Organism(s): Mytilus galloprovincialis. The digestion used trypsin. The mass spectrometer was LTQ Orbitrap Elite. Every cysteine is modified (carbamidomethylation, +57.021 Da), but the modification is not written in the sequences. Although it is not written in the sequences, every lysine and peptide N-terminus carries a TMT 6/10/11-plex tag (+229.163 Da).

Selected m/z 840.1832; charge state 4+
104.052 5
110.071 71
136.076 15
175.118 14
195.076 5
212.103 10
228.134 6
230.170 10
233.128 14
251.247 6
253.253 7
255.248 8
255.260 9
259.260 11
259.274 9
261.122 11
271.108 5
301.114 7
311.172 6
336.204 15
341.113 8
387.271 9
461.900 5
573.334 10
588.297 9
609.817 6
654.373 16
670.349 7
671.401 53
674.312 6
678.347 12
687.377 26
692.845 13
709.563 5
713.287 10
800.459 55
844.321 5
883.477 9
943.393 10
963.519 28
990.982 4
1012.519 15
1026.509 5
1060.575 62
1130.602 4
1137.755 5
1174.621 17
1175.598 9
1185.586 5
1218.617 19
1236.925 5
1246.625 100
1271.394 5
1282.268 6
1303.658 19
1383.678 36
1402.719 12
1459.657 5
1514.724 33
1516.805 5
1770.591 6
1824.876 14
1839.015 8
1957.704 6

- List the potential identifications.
  RLGDPDEYAHMVQTIVENPYLNGEVIR (prob. 99%)

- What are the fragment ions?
  immonium M 104.052
immonium H 110.071
immonium Y 136.076
y1 175.118
internal-NP 212.103
internal-VQ 228.134
whole tag 230.170
internal-PY-CO 233.128
internal-PY 261.122
internal-NGE 301.114
b4²⁺ 336.204
y3 387.271
b10³⁺ 461.900
y5 573.334
b8²⁺ 588.297
b4-NH3 654.373
y6-NH3 670.349
b4 671.401
internal-PYLNGE 674.312
y6 687.377
internal-PDEYAH 713.287
y7 800.459
b6 883.477
y8 963.519
b7 1012.519
y9 1060.575
y10 1174.621
b8 1175.598
b9 1246.625
y11 1303.658
b10 1383.678
y12 1402.719
b11 1514.724
b14-H2O 1824.876

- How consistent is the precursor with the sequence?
  Calculation gives m/z 840.1829, hence an error of +0.3 ppm.

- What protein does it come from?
  3-hydroxyacyl-CoA dehydrogenase type-2 (U3GM45), residues 224 to 250.

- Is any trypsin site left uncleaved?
  The missed-cleavage count is 1, with no cut after R1.

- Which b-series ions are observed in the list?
  b4, b6, b7, b8, b9, b10 and b11.